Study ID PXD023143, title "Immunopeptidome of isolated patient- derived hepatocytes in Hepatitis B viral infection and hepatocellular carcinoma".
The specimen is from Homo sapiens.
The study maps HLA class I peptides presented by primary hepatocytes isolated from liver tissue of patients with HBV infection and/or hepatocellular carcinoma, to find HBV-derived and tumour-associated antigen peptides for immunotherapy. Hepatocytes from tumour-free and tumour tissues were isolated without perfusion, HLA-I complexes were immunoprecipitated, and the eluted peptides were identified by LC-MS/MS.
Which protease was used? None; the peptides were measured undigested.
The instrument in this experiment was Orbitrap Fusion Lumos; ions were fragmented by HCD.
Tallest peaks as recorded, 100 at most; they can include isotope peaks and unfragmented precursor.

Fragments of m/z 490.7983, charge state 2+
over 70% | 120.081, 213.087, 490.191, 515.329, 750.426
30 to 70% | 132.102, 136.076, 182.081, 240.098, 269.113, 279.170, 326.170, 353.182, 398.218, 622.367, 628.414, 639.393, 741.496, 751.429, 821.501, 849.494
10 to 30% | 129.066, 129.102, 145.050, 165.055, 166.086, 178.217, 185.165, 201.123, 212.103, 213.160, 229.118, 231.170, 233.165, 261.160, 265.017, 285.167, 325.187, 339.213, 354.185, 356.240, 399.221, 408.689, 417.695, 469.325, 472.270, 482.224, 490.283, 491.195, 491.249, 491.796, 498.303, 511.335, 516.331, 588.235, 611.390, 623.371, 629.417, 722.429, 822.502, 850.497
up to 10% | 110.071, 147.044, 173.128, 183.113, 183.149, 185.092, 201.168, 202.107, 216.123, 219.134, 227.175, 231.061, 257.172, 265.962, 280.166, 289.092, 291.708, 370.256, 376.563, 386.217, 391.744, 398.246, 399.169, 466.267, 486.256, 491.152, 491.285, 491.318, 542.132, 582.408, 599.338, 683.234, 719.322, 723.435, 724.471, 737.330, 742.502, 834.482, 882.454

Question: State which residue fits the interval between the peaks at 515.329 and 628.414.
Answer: Observed 113.085, residue mass 113.084, matched to leucine or isoleucine (L/I).

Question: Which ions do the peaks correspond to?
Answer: y1 132.102, y2 231.170, y4 515.329, y5 628.414, y6 741.496, b2 240.098, b3 353.182, b4 466.267, b5 622.367, b6 750.426, b7 849.494, y2-H2O 213.160, y4-NH3 498.303, y5-NH3 611.390, y6-NH3 724.471, a2 212.103, a3 325.187, a6 722.429, a7 821.501, QLLR internal 511.335, b3 13C 354.185, y4 13C 516.331, b5 13C 623.371, y5 13C 629.417, a6 13C 723.435, y6 13C 742.502, b6 13C 751.429, a7 13C 822.502, b7 13C 850.497

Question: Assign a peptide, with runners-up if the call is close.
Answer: {"(-17.03)-QQLLRQVL": "99%"}

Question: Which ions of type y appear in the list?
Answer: y1, y2, y4, y5 and y6.